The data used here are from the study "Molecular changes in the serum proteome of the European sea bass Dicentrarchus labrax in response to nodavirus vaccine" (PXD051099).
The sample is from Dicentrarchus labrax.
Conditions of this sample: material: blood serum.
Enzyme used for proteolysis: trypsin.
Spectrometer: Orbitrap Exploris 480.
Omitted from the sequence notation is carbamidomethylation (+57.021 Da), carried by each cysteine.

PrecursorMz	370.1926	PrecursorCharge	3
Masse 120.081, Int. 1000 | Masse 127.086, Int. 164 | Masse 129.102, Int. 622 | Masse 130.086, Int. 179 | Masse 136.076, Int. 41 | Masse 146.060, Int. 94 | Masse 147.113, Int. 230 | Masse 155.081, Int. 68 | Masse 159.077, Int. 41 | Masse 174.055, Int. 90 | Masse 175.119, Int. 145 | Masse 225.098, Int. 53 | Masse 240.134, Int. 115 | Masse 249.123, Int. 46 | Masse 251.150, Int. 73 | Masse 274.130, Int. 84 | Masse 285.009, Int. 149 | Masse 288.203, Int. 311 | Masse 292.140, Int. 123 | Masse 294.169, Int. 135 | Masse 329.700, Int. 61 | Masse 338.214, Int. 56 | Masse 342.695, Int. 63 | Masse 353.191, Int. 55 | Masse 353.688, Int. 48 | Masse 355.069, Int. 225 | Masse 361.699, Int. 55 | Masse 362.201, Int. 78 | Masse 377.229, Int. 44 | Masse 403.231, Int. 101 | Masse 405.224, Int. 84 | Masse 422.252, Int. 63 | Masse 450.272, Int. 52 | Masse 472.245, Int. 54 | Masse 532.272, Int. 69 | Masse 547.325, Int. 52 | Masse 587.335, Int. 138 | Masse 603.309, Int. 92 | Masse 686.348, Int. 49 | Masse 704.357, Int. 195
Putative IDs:
1. FEKTAEDLR 99%
Calculated mass: 1107.5560 Da
Error: -0.1 ppm
Bond coverage: 6 of 8
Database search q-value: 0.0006
Precursor neutral mass: 1107.556 Da
Fragment assignments: immonium F = 120.081, y1 = 175.119, a2 = 249.123, y2 = 288.203, y3 = 403.231, y8-H2O²⁺ = 472.245, y4 = 532.272, y5 = 603.309, y6-H2O = 686.348, y6 = 704.357